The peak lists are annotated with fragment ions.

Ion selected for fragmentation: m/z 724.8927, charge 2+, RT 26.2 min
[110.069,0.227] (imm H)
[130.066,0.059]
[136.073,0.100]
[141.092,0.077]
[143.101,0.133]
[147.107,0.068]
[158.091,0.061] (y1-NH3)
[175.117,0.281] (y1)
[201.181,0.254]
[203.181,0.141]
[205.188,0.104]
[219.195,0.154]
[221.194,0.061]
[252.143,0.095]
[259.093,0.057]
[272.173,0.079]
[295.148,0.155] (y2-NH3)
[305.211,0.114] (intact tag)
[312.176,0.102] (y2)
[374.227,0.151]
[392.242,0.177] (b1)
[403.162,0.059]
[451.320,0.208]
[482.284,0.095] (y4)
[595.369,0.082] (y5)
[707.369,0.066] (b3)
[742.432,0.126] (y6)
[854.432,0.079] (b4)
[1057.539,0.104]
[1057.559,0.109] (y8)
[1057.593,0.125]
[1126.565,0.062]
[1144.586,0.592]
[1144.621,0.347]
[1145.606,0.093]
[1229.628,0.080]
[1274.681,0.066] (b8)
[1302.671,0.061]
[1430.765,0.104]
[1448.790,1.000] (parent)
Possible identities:
#1 (itraq8)-SWEFLGLHR	near certain, 99%
Modified residues: an iTRAQ 8-plex tag on the N-terminus
Precursor error: -11.8 ppm
Share of listed intensity explained: 45%
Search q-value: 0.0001
Stretches of unproven order: W2-E3, G6-L7

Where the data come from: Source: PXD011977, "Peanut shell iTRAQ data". The origin of the sample is Arachis hypogaea. Sample conditions: run type: fraction series; material: shell; extract: high-pH reversed-phase peptide fraction; itraq channels: mixed treatment conditions. The proteins underwent trypsin digestion. Instrument: TripleTOF 5600.